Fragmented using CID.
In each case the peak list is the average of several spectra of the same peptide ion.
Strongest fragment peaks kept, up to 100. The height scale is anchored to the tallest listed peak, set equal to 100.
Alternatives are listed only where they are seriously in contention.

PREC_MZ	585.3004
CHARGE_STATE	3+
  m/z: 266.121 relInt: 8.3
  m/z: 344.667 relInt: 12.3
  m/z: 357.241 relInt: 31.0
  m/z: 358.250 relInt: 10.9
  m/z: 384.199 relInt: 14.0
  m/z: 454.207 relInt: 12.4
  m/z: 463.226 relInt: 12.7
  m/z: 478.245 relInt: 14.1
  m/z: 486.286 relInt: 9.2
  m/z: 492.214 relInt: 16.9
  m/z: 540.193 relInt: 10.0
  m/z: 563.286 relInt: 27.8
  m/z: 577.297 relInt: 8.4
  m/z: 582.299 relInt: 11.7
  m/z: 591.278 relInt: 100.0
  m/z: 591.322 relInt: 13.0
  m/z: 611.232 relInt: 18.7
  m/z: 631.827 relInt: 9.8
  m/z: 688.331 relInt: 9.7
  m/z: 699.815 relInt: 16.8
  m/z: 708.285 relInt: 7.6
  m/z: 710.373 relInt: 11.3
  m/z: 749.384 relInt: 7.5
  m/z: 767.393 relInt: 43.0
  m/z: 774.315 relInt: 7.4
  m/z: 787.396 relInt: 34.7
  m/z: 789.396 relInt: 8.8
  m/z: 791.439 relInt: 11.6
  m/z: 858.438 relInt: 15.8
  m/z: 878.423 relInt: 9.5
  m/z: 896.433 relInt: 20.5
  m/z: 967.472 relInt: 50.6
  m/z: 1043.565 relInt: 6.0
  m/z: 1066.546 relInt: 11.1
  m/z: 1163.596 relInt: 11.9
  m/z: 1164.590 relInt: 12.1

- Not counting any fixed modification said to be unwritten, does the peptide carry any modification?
  No reportable modification.

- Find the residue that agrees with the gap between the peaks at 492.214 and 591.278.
  Spacing 99.064 -> valine (V), residue mass 99.068.

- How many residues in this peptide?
  Peptide length = 17 residues.

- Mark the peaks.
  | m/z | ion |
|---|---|
| 266.121 | b3 |
| 344.667 | b7(2+) |
| 357.241 | y3 |
| 358.250 | y3 M+1 |
| 384.199 | y7(2+) |
| 463.226 | int HPEV |
| 486.286 | y4 |
| 492.214 | b5 |
| 563.286 | a6 |
| 582.299 | y11(2+) |
| 591.278 | b6 |
| 631.827 | y12(2+) |
| 688.331 | b7 |
| 710.373 | y6 |
| 749.384 | y7-H2O |
| 767.393 | y7 |
| 787.396 | b8 |
| 858.438 | b9 |
| 878.423 | y8-H2O |
| 896.433 | y8 |
| 967.472 | y9 |
| 1066.546 | y10 |
| 1163.596 | y11 |
| 1164.590 | y11 M+1 |

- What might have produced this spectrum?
  AGHPEVPVAEGSHEPLK, 99%

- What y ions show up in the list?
  y3, y4, y6, y7, y8, y9, y10, y11 and y12.

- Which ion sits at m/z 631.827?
  m/z 631.827 is assigned as y12(2+), that is, the last 12 residues (VPVAEGSHEPLK), charge 2+.

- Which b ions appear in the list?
  b3, b5, b6, b7, b8 and b9.

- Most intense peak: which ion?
  Assignment for m/z 591.278: b6, i.e. the first 6 residues (AGHPEV), charge 1+.